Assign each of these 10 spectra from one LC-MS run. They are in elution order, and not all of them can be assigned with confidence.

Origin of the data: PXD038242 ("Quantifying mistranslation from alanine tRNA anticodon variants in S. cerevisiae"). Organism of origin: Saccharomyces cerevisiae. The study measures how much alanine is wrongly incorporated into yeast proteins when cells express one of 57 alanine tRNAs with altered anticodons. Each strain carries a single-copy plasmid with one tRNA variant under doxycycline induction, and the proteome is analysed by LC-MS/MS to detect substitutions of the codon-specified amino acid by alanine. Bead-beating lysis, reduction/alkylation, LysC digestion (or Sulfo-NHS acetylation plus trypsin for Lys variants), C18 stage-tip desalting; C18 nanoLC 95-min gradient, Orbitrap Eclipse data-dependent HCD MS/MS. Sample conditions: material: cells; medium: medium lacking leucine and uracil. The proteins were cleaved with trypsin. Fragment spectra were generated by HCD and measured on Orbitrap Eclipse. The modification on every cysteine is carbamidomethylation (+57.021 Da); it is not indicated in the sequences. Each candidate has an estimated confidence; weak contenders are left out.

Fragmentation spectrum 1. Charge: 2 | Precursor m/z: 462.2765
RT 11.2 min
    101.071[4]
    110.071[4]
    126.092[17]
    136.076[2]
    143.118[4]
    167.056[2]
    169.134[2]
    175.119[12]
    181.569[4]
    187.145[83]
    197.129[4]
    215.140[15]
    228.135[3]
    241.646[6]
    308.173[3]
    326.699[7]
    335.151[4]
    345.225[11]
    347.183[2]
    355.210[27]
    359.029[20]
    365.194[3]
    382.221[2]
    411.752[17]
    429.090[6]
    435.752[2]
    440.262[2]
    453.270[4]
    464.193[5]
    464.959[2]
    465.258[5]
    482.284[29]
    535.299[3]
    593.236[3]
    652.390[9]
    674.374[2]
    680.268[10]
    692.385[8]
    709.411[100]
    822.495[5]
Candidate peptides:
  TLGK[Acetyl]HK[Acetyl]R | 0.90
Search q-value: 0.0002
What each peak is:
    101.071[4] <unassigned>
    110.071[4] <Imm-H>
    126.092[17] <Imm-K(ac)-NH3>
    136.076[2] <unassigned>
    143.118[4] <Imm-K(ac)>
    167.056[2] <unassigned>
    169.134[2] <unassigned>
    175.119[12] <y1>
    181.569[4] <unassigned>
    187.145[83] <a2>
    197.129[4] <b2-H2O>
    215.140[15] <b2>
    228.135[3] <internal GK[Acetyl]>
    241.646[6] <unassigned>
    308.173[3] <internal K[Acetyl]H>
    326.699[7] <y4 2+>
    335.151[4] <unassigned>
    345.225[11] <y2>
    347.183[2] <unassigned>
    355.210[27] <y5 2+>
    359.029[20] <unassigned>
    365.194[3] <internal GK[Acetyl]H>
    382.221[2] <unassigned>
    411.752[17] <y6 2+>
    429.090[6] <unassigned>
    435.752[2] <unassigned>
    440.262[2] <unassigned>
    453.270[4] <parent-H2O 2+>
    464.193[5] <unassigned>
    464.959[2] <unassigned>
    465.258[5] <y3-NH3>
    482.284[29] <y3>
    535.299[3] <internal GK[Acetyl]HK[Acetyl]>
    593.236[3] <unassigned>
    652.390[9] <y4>
    674.374[2] <unassigned>
    680.268[10] <unassigned>
    692.385[8] <y5-NH3>
    709.411[100] <y5>
    822.495[5] <y6>

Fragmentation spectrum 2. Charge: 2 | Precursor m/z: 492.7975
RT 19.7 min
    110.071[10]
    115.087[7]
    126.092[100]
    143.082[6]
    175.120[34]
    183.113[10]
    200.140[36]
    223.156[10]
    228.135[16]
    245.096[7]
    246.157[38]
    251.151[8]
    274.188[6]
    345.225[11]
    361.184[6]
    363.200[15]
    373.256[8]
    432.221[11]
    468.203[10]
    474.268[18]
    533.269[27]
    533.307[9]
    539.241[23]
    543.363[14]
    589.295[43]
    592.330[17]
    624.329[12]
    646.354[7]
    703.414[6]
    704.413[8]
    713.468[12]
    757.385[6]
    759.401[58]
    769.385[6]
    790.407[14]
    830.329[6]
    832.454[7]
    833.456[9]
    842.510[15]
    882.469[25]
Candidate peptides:
  AAEK[Acetyl]K[Acetyl]VVR | 0.40
What each peak is:
    110.071[10] <unassigned>
    115.087[7] <a2>
    126.092[100] <Imm-K(ac)-NH3>
    143.082[6] <b2>
    175.120[34] <y1>
    183.113[10] <unassigned>
    200.140[36] <unassigned>
    223.156[10] <unassigned>
    228.135[16] <unassigned>
    245.096[7] <unassigned>
    246.157[38] <unassigned>
    251.151[8] <unassigned>
    274.188[6] <y2>
    345.225[11] <unassigned>
    361.184[6] <unassigned>
    363.200[15] <unassigned>
    373.256[8] <y3>
    432.221[11] <unassigned>
    468.203[10] <unassigned>
    474.268[18] <unassigned>
    533.269[27] <unassigned>
    533.307[9] <unassigned>
    539.241[23] <unassigned>
    543.363[14] <y4>
    589.295[43] <unassigned>
    592.330[17] <unassigned>
    624.329[12] <unassigned>
    646.354[7] <unassigned>
    703.414[6] <unassigned>
    704.413[8] <unassigned>
    713.468[12] <y5>
    757.385[6] <unassigned>
    759.401[58] <unassigned>
    769.385[6] <unassigned>
    790.407[14] <unassigned>
    830.329[6] <unassigned>
    832.454[7] <unassigned>
    833.456[9] <unassigned>
    842.510[15] <y6>
    882.469[25] <unassigned>

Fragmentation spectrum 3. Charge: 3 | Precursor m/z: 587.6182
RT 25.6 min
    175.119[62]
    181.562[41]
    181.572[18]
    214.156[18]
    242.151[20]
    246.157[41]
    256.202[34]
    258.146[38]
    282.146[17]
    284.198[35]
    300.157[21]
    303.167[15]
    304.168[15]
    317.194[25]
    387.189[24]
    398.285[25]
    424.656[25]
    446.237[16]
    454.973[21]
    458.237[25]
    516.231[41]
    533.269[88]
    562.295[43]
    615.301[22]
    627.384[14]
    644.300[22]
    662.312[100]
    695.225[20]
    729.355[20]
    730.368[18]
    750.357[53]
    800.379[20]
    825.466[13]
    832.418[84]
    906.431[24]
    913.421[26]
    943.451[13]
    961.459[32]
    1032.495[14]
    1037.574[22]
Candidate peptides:
  SK[Acetyl]EEVNAEK[Acetyl]ESEAAR | 0.90
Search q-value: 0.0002
What each peak is:
    175.119[62] <y1>
    181.562[41] <unassigned>
    181.572[18] <unassigned>
    214.156[18] <unassigned>
    242.151[20] <unassigned>
    246.157[41] <y2>
    256.202[34] <unassigned>
    258.146[38] <b2>
    282.146[17] <internal K[Acetyl]E-H2O>
    284.198[35] <unassigned>
    300.157[21] <internal K[Acetyl]E>
    303.167[15] <unassigned>
    304.168[15] <unassigned>
    317.194[25] <y3>
    387.189[24] <b3>
    398.285[25] <unassigned>
    424.656[25] <unassigned>
    446.237[16] <y4>
    454.973[21] <unassigned>
    458.237[25] <unassigned>
    516.231[41] <b4>
    533.269[88] <y5>
    562.295[43] <unassigned>
    615.301[22] <b5>
    627.384[14] <unassigned>
    644.300[22] <y6-H2O>
    662.312[100] <y6>
    695.225[20] <unassigned>
    729.355[20] <unassigned>
    730.368[18] <unassigned>
    750.357[53] <unassigned>
    800.379[20] <b7>
    825.466[13] <unassigned>
    832.418[84] <y7>
    906.431[24] <unassigned>
    913.421[26] <unassigned>
    943.451[13] <y8-H2O>
    961.459[32] <y8>
    1032.495[14] <y9>
    1037.574[22] <unassigned>

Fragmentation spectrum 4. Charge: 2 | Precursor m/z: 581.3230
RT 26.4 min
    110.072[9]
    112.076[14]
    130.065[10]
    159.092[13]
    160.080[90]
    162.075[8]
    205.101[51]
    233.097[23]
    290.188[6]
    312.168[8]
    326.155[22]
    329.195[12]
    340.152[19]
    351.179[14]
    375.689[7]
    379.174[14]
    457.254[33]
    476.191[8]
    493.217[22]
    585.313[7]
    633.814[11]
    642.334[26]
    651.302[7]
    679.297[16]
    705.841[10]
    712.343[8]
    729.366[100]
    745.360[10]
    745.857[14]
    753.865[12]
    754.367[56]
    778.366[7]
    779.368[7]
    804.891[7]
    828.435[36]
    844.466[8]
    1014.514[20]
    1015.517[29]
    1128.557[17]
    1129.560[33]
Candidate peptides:
  K[Acetyl]FNNAVTK[Acetyl]R | 0.25
What each peak is:
    110.072[9] <unassigned>
    112.076[14] <unassigned>
    130.065[10] <unassigned>
    159.092[13] <unassigned>
    160.080[90] <unassigned>
    162.075[8] <unassigned>
    205.101[51] <unassigned>
    233.097[23] <unassigned>
    290.188[6] <a2>
    312.168[8] <unassigned>
    326.155[22] <unassigned>
    329.195[12] <unassigned>
    340.152[19] <unassigned>
    351.179[14] <unassigned>
    375.689[7] <unassigned>
    379.174[14] <unassigned>
    457.254[33] <unassigned>
    476.191[8] <unassigned>
    493.217[22] <unassigned>
    585.313[7] <unassigned>
    633.814[11] <unassigned>
    642.334[26] <unassigned>
    651.302[7] <unassigned>
    679.297[16] <unassigned>
    705.841[10] <unassigned>
    712.343[8] <unassigned>
    729.366[100] <unassigned>
    745.360[10] <unassigned>
    745.857[14] <unassigned>
    753.865[12] <unassigned>
    754.367[56] <unassigned>
    778.366[7] <unassigned>
    779.368[7] <unassigned>
    804.891[7] <unassigned>
    828.435[36] <unassigned>
    844.466[8] <y7>
    1014.514[20] <unassigned>
    1015.517[29] <unassigned>
    1128.557[17] <unassigned>
    1129.560[33] <unassigned>

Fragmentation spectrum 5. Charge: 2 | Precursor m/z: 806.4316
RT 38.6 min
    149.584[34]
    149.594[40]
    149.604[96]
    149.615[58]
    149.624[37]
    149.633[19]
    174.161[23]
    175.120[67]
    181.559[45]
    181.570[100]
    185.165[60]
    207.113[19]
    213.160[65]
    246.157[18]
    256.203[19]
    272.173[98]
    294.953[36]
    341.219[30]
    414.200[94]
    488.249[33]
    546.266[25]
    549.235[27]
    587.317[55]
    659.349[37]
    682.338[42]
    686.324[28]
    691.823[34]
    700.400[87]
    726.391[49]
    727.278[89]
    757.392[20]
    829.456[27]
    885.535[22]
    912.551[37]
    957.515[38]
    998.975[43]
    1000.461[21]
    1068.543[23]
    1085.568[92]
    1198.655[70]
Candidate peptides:
  NEK[Acetyl]IQQK[Acetyl]LQNER | 0.90
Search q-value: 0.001
What each peak is:
    149.584[34] <unassigned>
    149.594[40] <unassigned>
    149.604[96] <unassigned>
    149.615[58] <unassigned>
    149.624[37] <unassigned>
    149.633[19] <unassigned>
    174.161[23] <unassigned>
    175.120[67] <y1>
    181.559[45] <unassigned>
    181.570[100] <unassigned>
    185.165[60] <unassigned>
    207.113[19] <unassigned>
    213.160[65] <unassigned>
    246.157[18] <unassigned>
    256.203[19] <unassigned>
    272.173[98] <unassigned>
    294.953[36] <unassigned>
    341.219[30] <unassigned>
    414.200[94] <b3>
    488.249[33] <unassigned>
    546.266[25] <y4>
    549.235[27] <unassigned>
    587.317[55] <unassigned>
    659.349[37] <y5>
    682.338[42] <unassigned>
    686.324[28] <unassigned>
    691.823[34] <unassigned>
    700.400[87] <unassigned>
    726.391[49] <unassigned>
    727.278[89] <unassigned>
    757.392[20] <unassigned>
    829.456[27] <y6>
    885.535[22] <unassigned>
    912.551[37] <unassigned>
    957.515[38] <y7>
    998.975[43] <unassigned>
    1000.461[21] <unassigned>
    1068.543[23] <y8-NH3>
    1085.568[92] <y8>
    1198.655[70] <y9>

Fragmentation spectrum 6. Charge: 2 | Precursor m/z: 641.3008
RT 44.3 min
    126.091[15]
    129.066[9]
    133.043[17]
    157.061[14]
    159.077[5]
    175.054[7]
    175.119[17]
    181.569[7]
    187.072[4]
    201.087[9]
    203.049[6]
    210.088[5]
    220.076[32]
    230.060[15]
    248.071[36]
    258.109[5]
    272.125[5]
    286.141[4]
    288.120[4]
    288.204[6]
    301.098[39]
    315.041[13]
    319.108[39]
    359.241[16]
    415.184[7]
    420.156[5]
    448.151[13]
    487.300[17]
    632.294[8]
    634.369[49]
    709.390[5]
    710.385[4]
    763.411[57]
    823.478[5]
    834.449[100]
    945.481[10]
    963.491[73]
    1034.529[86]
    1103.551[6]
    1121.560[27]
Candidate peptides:
  CSAEAEFQALR | 0.99
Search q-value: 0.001
What each peak is:
    126.091[15] <unassigned>
    129.066[9] <unassigned>
    133.043[17] <a1>
    157.061[14] <unassigned>
    159.077[5] <internal SA>
    175.054[7] <unassigned>
    175.119[17] <y1>
    181.569[7] <unassigned>
    187.072[4] <unassigned>
    201.087[9] <internal AE>
    203.049[6] <unassigned>
    210.088[5] <unassigned>
    220.076[32] <a2>
    230.060[15] <b2-H2O>
    248.071[36] <b2>
    258.109[5] <unassigned>
    272.125[5] <internal AEA>
    286.141[4] <unassigned>
    288.120[4] <internal SAE>
    288.204[6] <y2>
    301.098[39] <b3-H2O>
    315.041[13] <unassigned>
    319.108[39] <b3>
    359.241[16] <y3>
    415.184[7] <unassigned>
    420.156[5] <a4>
    448.151[13] <b4>
    487.300[17] <y4>
    632.294[8] <parent-H2O 2+>
    634.369[49] <y5>
    709.390[5] <unassigned>
    710.385[4] <unassigned>
    763.411[57] <y6>
    823.478[5] <unassigned>
    834.449[100] <y7>
    945.481[10] <y8-H2O>
    963.491[73] <y8>
    1034.529[86] <y9>
    1103.551[6] <y10-H2O>
    1121.560[27] <y10>

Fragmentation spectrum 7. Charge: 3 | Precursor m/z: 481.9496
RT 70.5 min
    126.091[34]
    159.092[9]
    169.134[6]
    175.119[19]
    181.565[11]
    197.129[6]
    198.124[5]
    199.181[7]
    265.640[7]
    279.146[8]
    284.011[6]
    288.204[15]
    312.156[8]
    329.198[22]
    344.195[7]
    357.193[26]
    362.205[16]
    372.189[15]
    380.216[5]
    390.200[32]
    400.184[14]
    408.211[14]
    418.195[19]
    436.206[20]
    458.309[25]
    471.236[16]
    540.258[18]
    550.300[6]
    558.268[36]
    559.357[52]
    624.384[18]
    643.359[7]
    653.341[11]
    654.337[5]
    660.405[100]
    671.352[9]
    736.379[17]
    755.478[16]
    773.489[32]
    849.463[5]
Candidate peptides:
  K[Acetyl]WNSLLTTK[Acetyl]LR | 0.90
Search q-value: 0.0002
What each peak is:
    126.091[34] <Imm-K(ac)-NH3>
    159.092[9] <Imm-W>
    169.134[6] <unassigned>
    175.119[19] <y1>
    181.565[11] <unassigned>
    197.129[6] <unassigned>
    198.124[5] <unassigned>
    199.181[7] <unassigned>
    265.640[7] <unassigned>
    279.146[8] <unassigned>
    284.011[6] <unassigned>
    288.204[15] <y2>
    312.156[8] <unassigned>
    329.198[22] <a2>
    344.195[7] <unassigned>
    357.193[26] <b2>
    362.205[16] <unassigned>
    372.189[15] <unassigned>
    380.216[5] <unassigned>
    390.200[32] <unassigned>
    400.184[14] <unassigned>
    408.211[14] <unassigned>
    418.195[19] <unassigned>
    436.206[20] <unassigned>
    458.309[25] <y3>
    471.236[16] <b3>
    540.258[18] <b4-H2O>
    550.300[6] <unassigned>
    558.268[36] <b4>
    559.357[52] <y4>
    624.384[18] <unassigned>
    643.359[7] <a5>
    653.341[11] <b5-H2O>
    654.337[5] <unassigned>
    660.405[100] <y5>
    671.352[9] <b5>
    736.379[17] <unassigned>
    755.478[16] <y6-H2O>
    773.489[32] <y6>
    849.463[5] <unassigned>

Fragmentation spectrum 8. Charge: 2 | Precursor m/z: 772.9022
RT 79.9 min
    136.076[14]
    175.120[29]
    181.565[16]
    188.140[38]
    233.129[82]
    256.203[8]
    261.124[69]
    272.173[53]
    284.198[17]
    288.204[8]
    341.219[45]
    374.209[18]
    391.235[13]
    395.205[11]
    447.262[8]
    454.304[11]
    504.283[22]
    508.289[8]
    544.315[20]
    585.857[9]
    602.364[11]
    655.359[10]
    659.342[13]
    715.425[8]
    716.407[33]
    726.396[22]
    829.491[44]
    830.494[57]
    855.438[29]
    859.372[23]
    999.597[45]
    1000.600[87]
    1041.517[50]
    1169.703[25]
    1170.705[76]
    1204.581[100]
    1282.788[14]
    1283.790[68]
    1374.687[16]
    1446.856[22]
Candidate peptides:
  K[Acetyl]K[Acetyl]YWEAFLGYR | 0.90
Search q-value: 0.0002
What each peak is:
    136.076[14] <Imm-Y>
    175.120[29] <y1>
    181.565[16] <unassigned>
    188.140[38] <unassigned>
    233.129[82] <unassigned>
    256.203[8] <unassigned>
    261.124[69] <unassigned>
    272.173[53] <unassigned>
    284.198[17] <unassigned>
    288.204[8] <unassigned>
    341.219[45] <b2>
    374.209[18] <unassigned>
    391.235[13] <unassigned>
    395.205[11] <y3>
    447.262[8] <unassigned>
    454.304[11] <unassigned>
    504.283[22] <b3>
    508.289[8] <y4>
    544.315[20] <unassigned>
    585.857[9] <unassigned>
    602.364[11] <unassigned>
    655.359[10] <y5>
    659.342[13] <unassigned>
    715.425[8] <unassigned>
    716.407[33] <unassigned>
    726.396[22] <y6>
    829.491[44] <unassigned>
    830.494[57] <unassigned>
    855.438[29] <y7>
    859.372[23] <unassigned>
    999.597[45] <unassigned>
    1000.600[87] <unassigned>
    1041.517[50] <y8>
    1169.703[25] <unassigned>
    1170.705[76] <unassigned>
    1204.581[100] <y9>
    1282.788[14] <unassigned>
    1283.790[68] <unassigned>
    1374.687[16] <y10>
    1446.856[22] <unassigned>

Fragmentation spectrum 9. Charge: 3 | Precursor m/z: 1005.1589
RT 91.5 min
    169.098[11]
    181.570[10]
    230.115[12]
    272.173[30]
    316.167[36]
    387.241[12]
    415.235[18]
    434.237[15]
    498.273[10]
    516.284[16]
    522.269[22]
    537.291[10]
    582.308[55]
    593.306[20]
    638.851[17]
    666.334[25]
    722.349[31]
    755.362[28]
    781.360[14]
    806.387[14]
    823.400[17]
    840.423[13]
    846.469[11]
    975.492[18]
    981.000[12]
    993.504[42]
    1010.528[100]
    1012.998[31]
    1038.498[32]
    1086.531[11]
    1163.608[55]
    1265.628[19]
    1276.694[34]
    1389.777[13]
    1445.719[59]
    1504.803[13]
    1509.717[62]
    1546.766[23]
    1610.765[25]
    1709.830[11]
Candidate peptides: unassigned

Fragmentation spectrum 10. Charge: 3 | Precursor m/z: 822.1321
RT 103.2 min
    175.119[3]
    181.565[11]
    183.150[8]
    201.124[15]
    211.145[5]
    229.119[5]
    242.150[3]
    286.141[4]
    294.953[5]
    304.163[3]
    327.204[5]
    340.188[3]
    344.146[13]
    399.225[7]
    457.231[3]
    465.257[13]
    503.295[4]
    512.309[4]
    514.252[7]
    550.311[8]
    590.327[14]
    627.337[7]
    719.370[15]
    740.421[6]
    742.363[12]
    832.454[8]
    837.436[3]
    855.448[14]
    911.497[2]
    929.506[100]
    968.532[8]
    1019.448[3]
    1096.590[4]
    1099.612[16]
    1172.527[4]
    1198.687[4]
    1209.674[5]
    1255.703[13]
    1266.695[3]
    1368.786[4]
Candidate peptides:
  DIDIDK[Acetyl]LIQLGVK[Acetyl]PLESSAK[Acetyl]R | 0.90
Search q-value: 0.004
What each peak is:
    175.119[3] <y1>
    181.565[11] <unassigned>
    183.150[8] <internal PL-CO>
    201.124[15] <a2>
    211.145[5] <internal PL>
    229.119[5] <b2>
    242.150[3] <internal IQ>
    286.141[4] <internal DK[Acetyl]>
    294.953[5] <unassigned>
    304.163[3] <unassigned>
    327.204[5] <internal GVK[Acetyl]>
    340.188[3] <internal PLE>
    344.146[13] <b3>
    399.225[7] <internal IDK[Acetyl]>
    457.231[3] <b4>
    465.257[13] <y8 2+>
    503.295[4] <y4>
    512.309[4] <internal IDK[Acetyl]L>
    514.252[7] <internal DIDK[Acetyl]>
    550.311[8] <y9 2+>
    590.327[14] <y5>
    627.337[7] <unassigned>
    719.370[15] <y6>
    740.421[6] <y13-NH3 2+>
    742.363[12] <b6>
    832.454[8] <y7>
    837.436[3] <b7-H2O>
    855.448[14] <b7>
    911.497[2] <y8-H2O>
    929.506[100] <y8>
    968.532[8] <b8>
    1019.448[3] <unassigned>
    1096.590[4] <b9>
    1099.612[16] <y9>
    1172.527[4] <unassigned>
    1198.687[4] <y10>
    1209.674[5] <b10>
    1255.703[13] <y11>
    1266.695[3] <b11>
    1368.786[4] <y12>